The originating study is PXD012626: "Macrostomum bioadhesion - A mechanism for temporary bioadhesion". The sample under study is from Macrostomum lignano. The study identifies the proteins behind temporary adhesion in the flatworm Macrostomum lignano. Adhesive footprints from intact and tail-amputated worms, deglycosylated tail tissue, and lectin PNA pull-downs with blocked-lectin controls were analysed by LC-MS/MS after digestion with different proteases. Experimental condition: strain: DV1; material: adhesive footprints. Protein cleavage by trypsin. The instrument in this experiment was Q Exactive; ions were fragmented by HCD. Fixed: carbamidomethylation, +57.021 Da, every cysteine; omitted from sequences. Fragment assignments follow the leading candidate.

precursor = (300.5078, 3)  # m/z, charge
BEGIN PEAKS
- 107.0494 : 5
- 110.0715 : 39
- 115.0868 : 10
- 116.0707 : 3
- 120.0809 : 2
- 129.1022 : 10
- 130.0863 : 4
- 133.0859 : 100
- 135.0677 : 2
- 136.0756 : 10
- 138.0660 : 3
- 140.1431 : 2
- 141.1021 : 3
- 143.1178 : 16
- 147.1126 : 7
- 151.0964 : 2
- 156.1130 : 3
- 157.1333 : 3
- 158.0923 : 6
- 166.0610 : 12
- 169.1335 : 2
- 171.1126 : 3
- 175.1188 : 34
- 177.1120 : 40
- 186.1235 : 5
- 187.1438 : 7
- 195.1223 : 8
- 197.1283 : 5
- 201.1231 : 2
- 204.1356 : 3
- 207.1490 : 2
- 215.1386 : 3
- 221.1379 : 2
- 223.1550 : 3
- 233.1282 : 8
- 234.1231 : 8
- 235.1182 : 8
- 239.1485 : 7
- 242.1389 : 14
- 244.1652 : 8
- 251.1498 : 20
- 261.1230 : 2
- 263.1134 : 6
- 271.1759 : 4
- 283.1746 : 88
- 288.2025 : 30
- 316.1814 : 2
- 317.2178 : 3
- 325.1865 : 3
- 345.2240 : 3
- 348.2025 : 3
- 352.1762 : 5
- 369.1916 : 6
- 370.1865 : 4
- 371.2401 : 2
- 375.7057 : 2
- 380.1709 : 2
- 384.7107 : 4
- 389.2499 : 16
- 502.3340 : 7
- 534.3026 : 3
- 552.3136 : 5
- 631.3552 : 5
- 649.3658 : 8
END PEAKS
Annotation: 175.1188: y1 +R | 288.2025: y2 +I | 389.2499: y3 +T | 552.3136: y4 +Y | 649.3658: y5 +P | 325.1865: y5++ | 251.1498: b2 +IH | 348.2025: b3 +P | 158.0923: y1-NH3 | 271.1759: y2-NH3 | 371.2401: y3-H2O | 186.1235: y3-H2O++ | 534.3026: y4-H2O | 631.3552: y5-H2O | 316.1814: y5-H2O++ | 384.7107: y6-H2O++ | 223.1550: a2 | 110.0715: imm H | 136.0756: imm Y
Call: IHPYTIR (0.99)
Intensity explained: 31% | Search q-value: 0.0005